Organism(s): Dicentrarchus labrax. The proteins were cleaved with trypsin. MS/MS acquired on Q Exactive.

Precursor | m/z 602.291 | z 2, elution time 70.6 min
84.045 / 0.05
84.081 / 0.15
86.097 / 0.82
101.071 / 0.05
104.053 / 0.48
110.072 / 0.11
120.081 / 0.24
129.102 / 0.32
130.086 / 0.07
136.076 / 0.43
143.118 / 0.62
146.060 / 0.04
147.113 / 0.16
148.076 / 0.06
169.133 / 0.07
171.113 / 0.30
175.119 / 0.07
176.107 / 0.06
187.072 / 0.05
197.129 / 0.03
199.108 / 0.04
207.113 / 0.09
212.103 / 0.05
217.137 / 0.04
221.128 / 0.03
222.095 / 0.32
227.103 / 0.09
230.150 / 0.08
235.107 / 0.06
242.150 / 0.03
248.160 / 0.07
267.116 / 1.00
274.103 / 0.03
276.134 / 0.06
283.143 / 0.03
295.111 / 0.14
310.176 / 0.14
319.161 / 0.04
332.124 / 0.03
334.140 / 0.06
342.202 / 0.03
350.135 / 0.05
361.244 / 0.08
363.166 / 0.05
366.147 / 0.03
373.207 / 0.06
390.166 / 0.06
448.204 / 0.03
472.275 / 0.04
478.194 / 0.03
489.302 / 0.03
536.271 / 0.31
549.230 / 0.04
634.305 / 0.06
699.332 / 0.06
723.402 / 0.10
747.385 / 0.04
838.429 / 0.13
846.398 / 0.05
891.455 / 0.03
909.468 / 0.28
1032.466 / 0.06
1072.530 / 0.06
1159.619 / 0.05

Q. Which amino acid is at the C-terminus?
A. Lysine (K).

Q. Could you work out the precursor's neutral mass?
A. Result 1202.567 Da; calc: (m/z − 1.00728) × 2.

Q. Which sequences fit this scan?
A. MYADSFQLTK
Certainty: 0.99

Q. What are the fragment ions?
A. a2 (267.116), imm. L/I (86.097), imm. M (104.053), imm. Y (136.076), y1-H2O (129.102), y8 (909.468), imm. F (120.081), y1 (147.113), imm. K-NH3 (84.081), b2 (295.111), y5-NH3(2+) (310.176), y7 (838.429), y6 (723.402), internal-YA-CO (207.113), y3 (361.244), y2-H2O (230.150), y1-NH3 (130.086), y2 (248.160), y9 (1072.530), internal-YA (235.107), internal-FQ (276.134), internal-YAD (350.135), imm. Q (101.071), imm. Q-NH3 (84.045), internal-AD (187.072), internal-SFQ (363.166), y4-NH3 (472.275), b3 (366.147), internal-ADS (274.103), y4 (489.302), internal-DSFQ (478.194), internal-QL (242.150), y8-H2O (891.455)

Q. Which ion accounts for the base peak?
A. Assignment for m/z 267.116: a2, i.e. the first 2 residues (MY), charge 1+, minus CO.

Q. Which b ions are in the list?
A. b2 and b3.

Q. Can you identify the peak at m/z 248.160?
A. Peak at m/z 248.160, assigned y2: the last 2 residues (TK), charge 1+.